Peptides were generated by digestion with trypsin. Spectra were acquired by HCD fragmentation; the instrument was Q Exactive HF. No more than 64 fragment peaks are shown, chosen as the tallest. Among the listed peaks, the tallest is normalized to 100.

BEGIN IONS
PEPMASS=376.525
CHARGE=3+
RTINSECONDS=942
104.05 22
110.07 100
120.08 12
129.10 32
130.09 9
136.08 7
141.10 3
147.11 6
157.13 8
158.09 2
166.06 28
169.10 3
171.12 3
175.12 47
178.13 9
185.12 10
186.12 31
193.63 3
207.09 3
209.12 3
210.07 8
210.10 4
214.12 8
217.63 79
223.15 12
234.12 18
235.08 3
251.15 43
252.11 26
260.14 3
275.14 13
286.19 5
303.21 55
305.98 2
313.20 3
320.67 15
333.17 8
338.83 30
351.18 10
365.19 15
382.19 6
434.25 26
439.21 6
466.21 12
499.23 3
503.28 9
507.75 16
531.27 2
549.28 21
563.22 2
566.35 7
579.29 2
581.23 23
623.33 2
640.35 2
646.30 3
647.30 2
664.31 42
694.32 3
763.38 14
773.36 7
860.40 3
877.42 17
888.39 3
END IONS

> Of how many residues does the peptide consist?
Length: 9 residues.

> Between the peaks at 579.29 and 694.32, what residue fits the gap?
The spacing comes out at 115.03. That corresponds to aspartate (D), residue mass 115.03.

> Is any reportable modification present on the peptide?
No reportable modification.

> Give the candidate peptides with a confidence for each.
IHNVDDMKR, 99%

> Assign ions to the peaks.
imm M	104.05
imm H	110.07
y1-NH3	158.09
y1	175.12
internal NV-CO	186.12
y3-NH3²⁺	209.12
internal NV	214.12
y3²⁺	217.63
a2	223.15
b2	251.15
internal HN	252.11
internal MK	260.14
y4²⁺	275.14
y2-NH3	286.19
y2	303.21
y8³⁺	338.83
internal HNV	351.18
b3	365.19
y6²⁺	382.19
y3	434.25
y7²⁺	439.21
internal HNVD	466.21
y8-NH3²⁺	499.23
y8²⁺	507.75
y4-H2O	531.27
y4	549.28
b5	579.29
y5-H2O	646.30
y5	664.31
b6	694.32
y6	763.38
y7-NH3	860.40
y7	877.42